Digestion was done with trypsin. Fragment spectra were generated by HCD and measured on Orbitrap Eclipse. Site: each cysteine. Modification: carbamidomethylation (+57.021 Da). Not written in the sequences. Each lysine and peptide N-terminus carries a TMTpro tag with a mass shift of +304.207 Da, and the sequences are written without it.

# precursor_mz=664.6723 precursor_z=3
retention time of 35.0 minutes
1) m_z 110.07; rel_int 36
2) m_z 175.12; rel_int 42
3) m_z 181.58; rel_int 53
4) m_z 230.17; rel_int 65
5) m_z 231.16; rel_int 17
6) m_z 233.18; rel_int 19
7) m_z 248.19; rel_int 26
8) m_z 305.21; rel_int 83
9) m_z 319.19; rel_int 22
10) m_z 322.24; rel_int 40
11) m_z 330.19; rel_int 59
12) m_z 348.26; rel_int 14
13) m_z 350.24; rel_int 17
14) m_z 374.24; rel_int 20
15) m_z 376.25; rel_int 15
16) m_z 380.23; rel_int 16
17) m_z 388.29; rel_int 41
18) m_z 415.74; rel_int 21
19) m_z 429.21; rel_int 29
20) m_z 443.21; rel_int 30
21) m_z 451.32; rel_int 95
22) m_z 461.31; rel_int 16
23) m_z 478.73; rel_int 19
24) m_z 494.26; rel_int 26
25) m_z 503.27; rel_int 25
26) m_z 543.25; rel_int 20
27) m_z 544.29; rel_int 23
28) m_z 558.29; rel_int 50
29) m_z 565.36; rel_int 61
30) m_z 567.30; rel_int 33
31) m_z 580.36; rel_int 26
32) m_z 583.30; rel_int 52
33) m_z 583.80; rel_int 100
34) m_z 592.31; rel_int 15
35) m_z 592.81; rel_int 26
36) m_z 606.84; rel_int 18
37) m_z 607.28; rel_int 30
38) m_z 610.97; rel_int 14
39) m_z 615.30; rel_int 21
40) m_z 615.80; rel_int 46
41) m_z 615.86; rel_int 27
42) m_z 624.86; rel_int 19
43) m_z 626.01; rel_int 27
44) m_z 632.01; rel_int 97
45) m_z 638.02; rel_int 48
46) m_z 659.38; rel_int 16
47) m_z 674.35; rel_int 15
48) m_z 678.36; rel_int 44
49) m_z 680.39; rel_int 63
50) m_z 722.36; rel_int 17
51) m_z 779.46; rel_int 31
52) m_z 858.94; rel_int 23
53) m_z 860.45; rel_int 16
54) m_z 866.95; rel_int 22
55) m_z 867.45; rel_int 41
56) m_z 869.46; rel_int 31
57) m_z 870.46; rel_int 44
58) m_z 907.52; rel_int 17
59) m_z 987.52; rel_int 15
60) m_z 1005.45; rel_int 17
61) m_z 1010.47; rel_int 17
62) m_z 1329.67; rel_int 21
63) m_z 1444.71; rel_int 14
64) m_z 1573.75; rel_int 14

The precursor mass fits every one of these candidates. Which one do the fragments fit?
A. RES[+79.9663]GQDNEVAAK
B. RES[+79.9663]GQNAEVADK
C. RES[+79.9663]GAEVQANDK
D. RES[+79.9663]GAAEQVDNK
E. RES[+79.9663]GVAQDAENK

Select D (RES[+79.9663]GAAEQVDNK).

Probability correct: 0.99
Labelled peaks: 451.32 (y(1)); 565.36 (y(2)); 680.39 (y(3)); 779.46 (y(4)); 907.52 (y(5)); 461.31 (b(1)); 231.16 (b(1)²⁺); 443.21 (b(5)²⁺); 478.73 (b(6)²⁺); 543.25 (b(7)²⁺); 607.28 (b(8)²⁺); 659.38 (b(3)-H3PO4); 330.19 (b(3)-H3PO4²⁺); 987.52 (b(7)-H3PO4); 494.26 (b(7)-H3PO4²⁺); 558.29 (b(8)-H3PO4²⁺); 1329.67 (b(10)-H3PO4); 722.36 (b(11)-H3PO4²⁺); 632.01 (precursor-H3PO4³⁺); 305.21 (intact tag)